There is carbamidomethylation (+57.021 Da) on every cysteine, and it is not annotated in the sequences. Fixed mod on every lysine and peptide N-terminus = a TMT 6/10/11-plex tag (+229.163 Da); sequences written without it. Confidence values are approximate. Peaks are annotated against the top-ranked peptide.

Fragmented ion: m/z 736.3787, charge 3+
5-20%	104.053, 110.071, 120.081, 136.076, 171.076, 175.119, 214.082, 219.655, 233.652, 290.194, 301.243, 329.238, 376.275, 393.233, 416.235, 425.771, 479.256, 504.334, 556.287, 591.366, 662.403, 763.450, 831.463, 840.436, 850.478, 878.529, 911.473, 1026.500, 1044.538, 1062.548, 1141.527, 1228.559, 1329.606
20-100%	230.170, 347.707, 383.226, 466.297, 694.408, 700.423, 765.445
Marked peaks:
175.119: y1 +R
556.287: y4 +YAF
840.436: y7 +GNI
911.473: y8 +A
1026.500: y9 +N[Deamidated]
1141.527: y10 +D
1228.559: y11 +S
1329.606: y12 +T
329.238: b1 +V
466.297: b2 +H
233.652: b2^2+
290.194: b3^2+ +L
694.408: b4 +D
347.707: b4^2+
765.445: b5 +A
383.226: b5^2+
878.529: b6 +I
301.243: a1
110.071: imm. H
120.081: imm. F
136.076: imm. Y
230.170: tag ion
Shortlist:
- VHLDAITSDN[Deamidated]AGNIYAFR (prob. 99%)
Modified residues: deamidation on N10 | Chemical formula: C95[13C]4H152N25[15N]O31 | Calculated mass: 2206.1221 Da | Precursor mass error: -3.6 ppm | Intensity explained: 67% | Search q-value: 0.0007 | Taxon: Oreochromis niloticus | Stretches of unproven order: G12-I14, Y15-F17

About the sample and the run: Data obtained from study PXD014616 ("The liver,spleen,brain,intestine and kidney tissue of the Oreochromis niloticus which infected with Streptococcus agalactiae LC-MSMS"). Biological source: Oreochromis niloticus niloticus. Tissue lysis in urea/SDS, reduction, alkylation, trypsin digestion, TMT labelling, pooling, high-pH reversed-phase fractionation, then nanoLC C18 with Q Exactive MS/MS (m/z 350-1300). Sample details: fraction: 10. The protease here was trypsin. Acquisition details: instrument Q Exactive, fragmentation HCD.